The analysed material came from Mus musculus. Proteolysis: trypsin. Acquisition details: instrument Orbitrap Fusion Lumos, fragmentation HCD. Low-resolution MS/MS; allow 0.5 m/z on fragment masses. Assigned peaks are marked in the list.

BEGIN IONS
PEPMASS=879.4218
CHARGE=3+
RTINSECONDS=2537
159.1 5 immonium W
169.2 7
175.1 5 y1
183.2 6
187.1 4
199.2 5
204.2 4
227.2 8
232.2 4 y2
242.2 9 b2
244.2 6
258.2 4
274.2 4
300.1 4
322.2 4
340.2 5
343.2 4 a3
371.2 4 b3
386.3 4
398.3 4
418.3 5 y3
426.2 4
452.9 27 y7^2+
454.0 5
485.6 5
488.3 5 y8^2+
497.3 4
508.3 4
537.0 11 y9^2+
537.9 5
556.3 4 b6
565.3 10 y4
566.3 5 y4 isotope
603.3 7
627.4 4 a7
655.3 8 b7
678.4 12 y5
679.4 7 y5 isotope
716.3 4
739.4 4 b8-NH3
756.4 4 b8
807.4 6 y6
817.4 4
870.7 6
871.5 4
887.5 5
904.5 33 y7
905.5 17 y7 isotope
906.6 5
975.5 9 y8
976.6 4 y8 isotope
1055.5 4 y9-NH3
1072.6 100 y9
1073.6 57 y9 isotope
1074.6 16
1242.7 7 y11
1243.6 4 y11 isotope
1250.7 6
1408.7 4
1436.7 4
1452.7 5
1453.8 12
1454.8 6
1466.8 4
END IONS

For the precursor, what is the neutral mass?
The expression (m/z − 1.00728) × 3 evaluates to 2635.244 Da.

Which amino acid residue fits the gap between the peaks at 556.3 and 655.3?
For a gap of 99.0, the match is valine (V), with residue mass 99.1.

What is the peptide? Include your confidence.
LQEGGAVTMTCSSEGLPAPEIFWGR
Certainty: secure, 99%
Next best: none